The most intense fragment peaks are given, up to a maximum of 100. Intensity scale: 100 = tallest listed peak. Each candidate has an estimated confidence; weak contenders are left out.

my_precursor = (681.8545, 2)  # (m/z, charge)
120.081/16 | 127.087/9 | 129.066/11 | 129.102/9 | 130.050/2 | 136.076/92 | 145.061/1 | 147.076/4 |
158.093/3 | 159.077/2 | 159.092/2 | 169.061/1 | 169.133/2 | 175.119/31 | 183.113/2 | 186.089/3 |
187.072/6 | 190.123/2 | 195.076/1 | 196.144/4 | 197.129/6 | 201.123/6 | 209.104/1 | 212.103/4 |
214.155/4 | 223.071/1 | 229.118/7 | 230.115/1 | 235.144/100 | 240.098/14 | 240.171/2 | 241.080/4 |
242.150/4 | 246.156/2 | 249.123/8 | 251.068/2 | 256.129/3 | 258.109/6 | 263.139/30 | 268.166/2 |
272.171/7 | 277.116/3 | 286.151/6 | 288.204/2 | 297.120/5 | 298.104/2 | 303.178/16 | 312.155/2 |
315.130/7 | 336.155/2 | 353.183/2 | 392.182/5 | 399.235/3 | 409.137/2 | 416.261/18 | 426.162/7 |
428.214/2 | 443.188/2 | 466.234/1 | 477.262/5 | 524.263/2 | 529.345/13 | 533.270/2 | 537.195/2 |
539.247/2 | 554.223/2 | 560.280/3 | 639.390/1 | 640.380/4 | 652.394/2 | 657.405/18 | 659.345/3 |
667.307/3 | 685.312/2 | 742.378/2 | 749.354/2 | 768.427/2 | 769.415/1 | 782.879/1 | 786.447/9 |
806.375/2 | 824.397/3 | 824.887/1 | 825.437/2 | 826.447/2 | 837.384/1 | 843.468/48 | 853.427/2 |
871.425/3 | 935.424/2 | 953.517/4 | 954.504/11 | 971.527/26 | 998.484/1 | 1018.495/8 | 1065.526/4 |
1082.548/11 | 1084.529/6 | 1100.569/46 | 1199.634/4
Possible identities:
* YVEQGEQLLQR (0.99)
Modified residues: none; Elemental formula: C59H95N17O20; Calculated monoisotopic mass: 1361.6939 Da; Intensity explained: 73%; Cleavages seen: 10 of 10; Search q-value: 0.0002; Organism: Salpingoeca rosetta; Measured neutral mass: 1361.694 Da
Assignments: [(235.144, "a2"), (136.076, "immonium Y"), (843.468, "y7"), (1100.569, "y9"), (175.119, "y1"), (263.139, "b2"), (971.527, "y8"), (416.261, "y3"), (657.405, "y5"), (303.178, "y2"), (240.098, "int. EQ-H2O"), (529.345, "y4"), (954.504, "y8-NH3"), (786.447, "y6"), (315.130, "int. EQG"), (229.118, "int. VE"), (201.123, "int. VE-CO"), (258.109, "int. EQ"), (187.072, "int. GE"), (286.151, "y2-NH3"), (297.120, "int. EQG-H2O"), (477.262, "y8-H2O^2"), (392.182, "b3"), (640.380, "y5-NH3"), (1199.634, "y10"), (953.517, "y8-H2O"), (214.155, "int. QL-CO"), (242.150, "int. QL"), (399.235, "y3-NH3"), (158.093, "y1-NH3"), (186.089, "int. QG"), (826.447, "y7-NH3"), (159.077, "int. GE-CO"), (428.214, "int. GEQL"), (443.188, "int. QGEQ"), (769.415, "y6-NH3"), (230.115, "int. EQ-CO"), (169.061, "int. GE-H2O")]

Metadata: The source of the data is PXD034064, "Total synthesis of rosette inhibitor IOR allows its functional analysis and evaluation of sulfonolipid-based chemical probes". The digestion used trypsin.